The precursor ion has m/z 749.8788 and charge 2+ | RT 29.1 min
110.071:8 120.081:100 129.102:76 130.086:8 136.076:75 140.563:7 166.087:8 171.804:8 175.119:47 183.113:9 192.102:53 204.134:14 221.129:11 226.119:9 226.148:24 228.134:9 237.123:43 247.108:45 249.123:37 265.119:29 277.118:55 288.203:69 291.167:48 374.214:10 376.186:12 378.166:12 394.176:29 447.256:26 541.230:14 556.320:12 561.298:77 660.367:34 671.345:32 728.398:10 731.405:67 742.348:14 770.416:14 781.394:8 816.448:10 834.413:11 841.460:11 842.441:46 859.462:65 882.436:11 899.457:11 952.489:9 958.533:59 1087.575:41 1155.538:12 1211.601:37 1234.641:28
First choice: YTFEVQAVNGVSGK, probability 0.99
Mods: none
Formula: C67H103N17O22
Monoisotopic mass: 1497.7464 Da
Error: -2.2 ppm
Bond coverage: 10 of 13
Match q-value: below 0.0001
Measured neutral mass: 1497.743 Da
Annotated peaks:
120.081 imm(F)
561.298 y6
129.102 y1-H2O
136.076 imm(Y)
731.405 y8
859.462 y9
958.533 y10
277.118 int. FE
291.167 y3
842.441 y9-NH3
247.108 b2-H2O
237.123 a2
1087.575 y11
249.123 int. TF
660.367 y7
265.119 b2
394.176 b3-H2O
1234.641 y12
447.256 y5
541.230 b4
204.134 y2
378.166 int. TFE
376.186 int. FEV
221.129 int. TF-CO
841.460 y9-H2O
228.134 int. VQ
130.086 y1-NH3

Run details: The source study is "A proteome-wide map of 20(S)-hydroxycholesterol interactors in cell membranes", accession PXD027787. organism=Mus musculus. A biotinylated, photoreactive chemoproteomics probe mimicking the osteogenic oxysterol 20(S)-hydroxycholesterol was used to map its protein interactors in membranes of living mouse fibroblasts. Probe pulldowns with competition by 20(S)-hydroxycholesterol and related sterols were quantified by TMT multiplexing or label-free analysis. Recorded for this sample: strain: NIH3T3; material: cell lysate; extract: biotinylated 20(S)-hydroxycholesterol probe pulldown. Proteolytic enzyme: trypsin. Ion dissociation was performed by HCD.